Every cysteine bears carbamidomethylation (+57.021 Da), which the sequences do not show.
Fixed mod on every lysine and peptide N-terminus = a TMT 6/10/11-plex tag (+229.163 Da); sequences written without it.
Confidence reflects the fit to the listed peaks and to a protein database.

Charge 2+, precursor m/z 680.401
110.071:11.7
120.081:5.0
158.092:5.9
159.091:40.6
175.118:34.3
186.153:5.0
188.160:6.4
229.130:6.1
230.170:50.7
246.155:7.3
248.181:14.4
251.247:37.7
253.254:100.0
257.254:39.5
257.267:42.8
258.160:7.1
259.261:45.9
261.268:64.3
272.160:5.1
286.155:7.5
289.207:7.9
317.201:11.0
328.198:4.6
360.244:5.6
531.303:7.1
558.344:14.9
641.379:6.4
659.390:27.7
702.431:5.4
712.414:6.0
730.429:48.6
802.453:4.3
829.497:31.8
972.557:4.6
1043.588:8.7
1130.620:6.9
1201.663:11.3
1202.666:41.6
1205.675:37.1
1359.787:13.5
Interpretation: SAGLTAVWVAR [secure, 99%]
PTMs: only the fixed ones
Bonds covered: 8 of 10
Taxon: Mytilus galloprovincialis
Precursor neutral mass: 1358.787 Da
Stretches of unproven order: G3-L4, W8-V9
Fragment assignments:
y1-NH3: 158.092
immonium W: 159.091
y1: 175.118
y2-NH3: 229.130
whole tag: 230.170
y2: 246.155
GLT internal: 272.160
a1: 289.207
b1: 317.201
y3-NH3: 328.198
a2: 360.244
y4: 531.303
b4: 558.344
b5-H2O: 641.379
b5: 659.390
a6: 702.431
b6-H2O: 712.414
b6: 730.429
y7: 802.453
b7: 829.497
y9: 972.557
y10: 1043.588
prec: 1359.787

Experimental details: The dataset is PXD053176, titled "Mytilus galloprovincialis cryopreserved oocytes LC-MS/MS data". organism=Mytilus galloprovincialis. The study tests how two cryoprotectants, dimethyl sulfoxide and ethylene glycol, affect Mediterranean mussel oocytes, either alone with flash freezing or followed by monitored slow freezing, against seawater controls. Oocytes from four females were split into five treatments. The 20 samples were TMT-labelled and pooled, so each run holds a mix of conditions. The sample: material: oocytes; multiplexed conditions: seawater control, DMSO 1.5 M, ethylene glycol 1.5 M, each cryoprotectant with flash freezing or monitored slow freezing; fraction: 8. Digestion enzyme: trypsin. Data acquired on LTQ Orbitrap Elite.